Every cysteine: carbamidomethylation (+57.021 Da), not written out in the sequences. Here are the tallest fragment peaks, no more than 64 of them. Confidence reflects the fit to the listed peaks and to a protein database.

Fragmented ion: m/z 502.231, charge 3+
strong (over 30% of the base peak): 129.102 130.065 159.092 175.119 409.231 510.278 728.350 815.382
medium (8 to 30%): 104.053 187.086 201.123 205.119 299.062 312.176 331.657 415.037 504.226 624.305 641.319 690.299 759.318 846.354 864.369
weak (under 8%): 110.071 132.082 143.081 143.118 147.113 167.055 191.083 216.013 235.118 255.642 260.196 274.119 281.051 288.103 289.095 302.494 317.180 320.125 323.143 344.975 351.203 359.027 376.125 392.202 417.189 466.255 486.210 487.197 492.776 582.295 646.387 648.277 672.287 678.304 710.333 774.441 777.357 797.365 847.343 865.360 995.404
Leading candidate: KCQSWSSMTPHR (confidence 99%)
PTMs: only the fixed ones
Elemental formula: C62H97N21O19S2
Calculated monoisotopic mass: 1503.6711 Da
Source protein: Plasminogen (PLG, P00747)
Residues whose order the peaks leave open: K1-Q3
Assignments:
  104.053 imm(M)
  110.071 imm(H)
  159.092 imm(W)
  175.119 y1
  205.119 y3^2
  235.118 int(PH)
  255.642 y4^2
  274.119 int(SW)
  289.095 int(CQ)
  312.176 y2
  320.125 int(SMT)
  392.202 y3-NH3
  409.231 y3
  417.189 b3
  486.210 b4-H2O
  487.197 b4-NH3
  504.226 b4
  510.278 y4
  641.319 y5
  672.287 b5-H2O
  690.299 b5
  710.333 y6-H2O
  728.350 y6
  759.318 b6-H2O
  797.365 y7-H2O
  815.382 y7
  846.354 b7-H2O
  847.343 b7-NH3
  864.369 b7
  995.404 b8

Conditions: The sample analysed here came from Homo sapiens. Experimental condition: material: depleted plasma; treatment: adalimumab; clinical group: axial spondyloarthritis, non-responder. The proteins had been digested by trypsin. The experiment used Q Exactive HF as its mass spectrometer.